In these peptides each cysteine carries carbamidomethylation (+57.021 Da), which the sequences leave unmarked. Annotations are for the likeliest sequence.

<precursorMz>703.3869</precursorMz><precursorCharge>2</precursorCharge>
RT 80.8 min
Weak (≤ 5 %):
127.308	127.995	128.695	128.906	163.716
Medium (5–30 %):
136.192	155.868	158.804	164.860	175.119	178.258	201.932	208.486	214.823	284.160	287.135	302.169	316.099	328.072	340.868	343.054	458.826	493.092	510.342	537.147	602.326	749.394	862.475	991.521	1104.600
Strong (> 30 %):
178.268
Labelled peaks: 175.12 -> y1 +R; 602.33 -> y5; 749.39 -> y6 +F; 862.48 -> y7 +L; 991.52 -> y8 +E; 1104.60 -> y9 +L; 302.17 -> b3 +STL; 287.14 -> y2-NH3; 284.16 -> b3-H2O
Best candidate: STLLELFGQIER (very high)
Formula: C63H104N16O20; Monoisotopic mass: 1404.7613 Da; Precursor mass error: -1.4 ppm; Share of listed intensity explained: 35%; Cleavages seen: 6 of 11; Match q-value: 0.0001; From protein: WD repeat-containing protein 37 (WDR37, A0A2I3N2U1); Protein positions: 56-67; Order not shown by the fragments: S1-L3, G8-E11

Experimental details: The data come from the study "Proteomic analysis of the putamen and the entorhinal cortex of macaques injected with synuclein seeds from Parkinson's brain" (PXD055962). Conditions of this sample: organism: Papio (baboon). Digestion of the proteins employed trypsin. Acquisition details: instrument Orbitrap Fusion Lumos, fragmentation HCD.